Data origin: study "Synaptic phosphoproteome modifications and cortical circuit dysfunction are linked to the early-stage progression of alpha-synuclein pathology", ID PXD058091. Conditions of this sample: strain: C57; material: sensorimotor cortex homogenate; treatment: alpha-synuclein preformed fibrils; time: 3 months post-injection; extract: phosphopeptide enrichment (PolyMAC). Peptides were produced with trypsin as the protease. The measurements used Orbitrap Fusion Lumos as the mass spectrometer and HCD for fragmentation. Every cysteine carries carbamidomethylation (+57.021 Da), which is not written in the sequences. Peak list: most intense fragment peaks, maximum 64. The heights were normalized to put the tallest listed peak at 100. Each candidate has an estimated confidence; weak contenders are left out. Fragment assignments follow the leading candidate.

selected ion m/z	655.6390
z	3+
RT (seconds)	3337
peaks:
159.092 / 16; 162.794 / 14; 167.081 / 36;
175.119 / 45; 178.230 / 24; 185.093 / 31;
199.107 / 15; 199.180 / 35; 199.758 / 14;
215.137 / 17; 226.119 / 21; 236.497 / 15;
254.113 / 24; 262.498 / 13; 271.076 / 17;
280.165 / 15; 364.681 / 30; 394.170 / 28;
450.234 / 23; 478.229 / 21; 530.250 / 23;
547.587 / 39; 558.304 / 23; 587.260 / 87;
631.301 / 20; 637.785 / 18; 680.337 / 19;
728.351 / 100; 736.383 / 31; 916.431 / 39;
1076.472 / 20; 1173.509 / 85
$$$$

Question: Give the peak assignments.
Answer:
175.12	y1 +R
530.25	y4 +HMS
631.30	y5 +T
728.35	y6 +P
364.68	y6(2+)
916.43	y8 +ST
1076.47	y9 +C
1173.51	y10 +P
587.26	y10(2+)
637.79	y11(2+) +T
394.17	b3 +LLS(ph)
199.18	a2
167.08	int. PS-H2O
185.09	int. PS
199.11	int. TP

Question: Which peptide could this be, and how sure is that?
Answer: LLS(ph)PSLTPCSTPTHMSR
ID confidence: 0.90
Other candidates: LLSPS(ph)LTPCSTPTHMSR - 0.05
Same sequence; the site is what is uncertain.

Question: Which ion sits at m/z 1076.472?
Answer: m/z 1076.472 = y9; the last 9 residues (CSTPTHMSR), charge 1+.